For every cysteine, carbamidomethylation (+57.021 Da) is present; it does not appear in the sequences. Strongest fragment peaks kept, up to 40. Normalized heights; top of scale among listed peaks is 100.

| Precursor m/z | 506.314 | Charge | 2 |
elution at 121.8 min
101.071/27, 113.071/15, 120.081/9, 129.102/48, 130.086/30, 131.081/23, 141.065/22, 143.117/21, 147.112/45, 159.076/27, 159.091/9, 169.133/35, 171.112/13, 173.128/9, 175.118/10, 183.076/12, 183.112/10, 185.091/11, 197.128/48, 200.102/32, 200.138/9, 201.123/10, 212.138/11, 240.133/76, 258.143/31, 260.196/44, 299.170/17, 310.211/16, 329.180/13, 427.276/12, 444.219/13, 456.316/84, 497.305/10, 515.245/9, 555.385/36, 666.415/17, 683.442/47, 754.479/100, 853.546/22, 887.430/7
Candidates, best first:
#1 GTVAQVPVLK: very strong
Chemical formula: C46H82N12O13
Matched intensity: 89%
Bonds covered: 7 of 9
Neutral mass: 1010.613 Da
Residues whose order the peaks leave open: G1-T2, P7-V8
Labelled peaks:
101.071/27 (imm Q), 113.071/15 (?), 120.081/9 (?), 129.102/48 (y1-H2O), 130.086/30 (y1-NH3), 131.081/23 (a2), 141.065/22 (b2-H2O), 143.117/21 (VA-CO internal), 147.112/45 (y1), 159.076/27 (b2), 159.091/9 (?), 169.133/35 (VP-CO internal), 171.112/13 (VA internal), 173.128/9 (TV-CO internal), 175.118/10 (?), 183.076/12 (?), 183.112/10 (TV-H2O internal), 185.091/11 (?), 197.128/48 (VP internal), 200.102/32 (AQ internal), 200.138/9 (?), 201.123/10 (TV internal), 212.138/11 (?), 240.133/76 (b3-H2O), 258.143/31 (b3), 260.196/44 (y2), 299.170/17 (VAQ internal), 310.211/16 (PVL internal), 329.180/13 (b4), 427.276/12 (y8++), 444.219/13 (?), 456.316/84 (y4), 497.305/10 (precursor-H2O++), 515.245/9 (?), 555.385/36 (y5), 666.415/17 (y6-NH3), 683.442/47 (y6), 754.479/100 (y7), 853.546/22 (y8), 887.430/7 (?)

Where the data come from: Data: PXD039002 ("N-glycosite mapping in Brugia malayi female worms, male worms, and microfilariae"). Sample: Brugia malayi. The sample: material: whole worms; time: adult male; treatment: PNGase F deglycosylation in 18O water; extract: total tryptic peptides (no enrichment). The digest was prepared with trypsin. These spectra were measured on Q Exactive.